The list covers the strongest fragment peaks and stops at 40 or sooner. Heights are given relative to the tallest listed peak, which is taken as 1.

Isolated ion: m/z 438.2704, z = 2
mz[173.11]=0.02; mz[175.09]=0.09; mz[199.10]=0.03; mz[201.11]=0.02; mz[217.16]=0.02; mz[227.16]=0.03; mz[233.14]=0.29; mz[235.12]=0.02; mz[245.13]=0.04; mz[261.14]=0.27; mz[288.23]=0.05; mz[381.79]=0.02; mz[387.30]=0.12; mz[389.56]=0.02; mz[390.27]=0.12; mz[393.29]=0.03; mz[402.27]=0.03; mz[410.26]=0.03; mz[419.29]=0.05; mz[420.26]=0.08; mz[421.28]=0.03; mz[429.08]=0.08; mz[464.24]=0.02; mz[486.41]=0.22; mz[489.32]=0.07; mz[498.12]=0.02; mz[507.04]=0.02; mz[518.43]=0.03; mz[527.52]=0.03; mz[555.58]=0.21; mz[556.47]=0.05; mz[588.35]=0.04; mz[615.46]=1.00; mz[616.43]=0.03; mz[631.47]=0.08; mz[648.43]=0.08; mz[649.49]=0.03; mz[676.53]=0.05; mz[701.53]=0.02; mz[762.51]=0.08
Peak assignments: 175.09 y1; 288.23 y2; 387.30 y3; 486.41 y4; 615.46 y5; 762.51 y6; 381.79 y6^2; 261.14 b2; 390.27 b3; 489.32 b4; 588.35 b5; 701.53 b6; 233.14 a2; 429.08 precursor-18^2; 616.43 y5 13C
Candidate: LFEVVLR
Est. probability: 99%
Chemical formula: C42H70N10O10
Calculated mass: 874.5276 Da
Mass error: -1.6 ppm
Cleavages seen: 6 of 6
Neutral mass: 874.526 Da
Order taken from the database: none

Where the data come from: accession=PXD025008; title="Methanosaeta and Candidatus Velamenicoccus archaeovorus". Recorded for this sample: run type: fraction series; organism: Methanosaeta and Candidatus Velamenicoccus archaeovorus (enrichment culture); material: cells; medium: methanogenic medium with limonene as carbon source; fraction: gel slice 10. The sample was digested using trypsin. The spectra come from LTQ Orbitrap Velos, and fragmentation was by CID. MS2 resolution: low (0.5 m/z tolerance).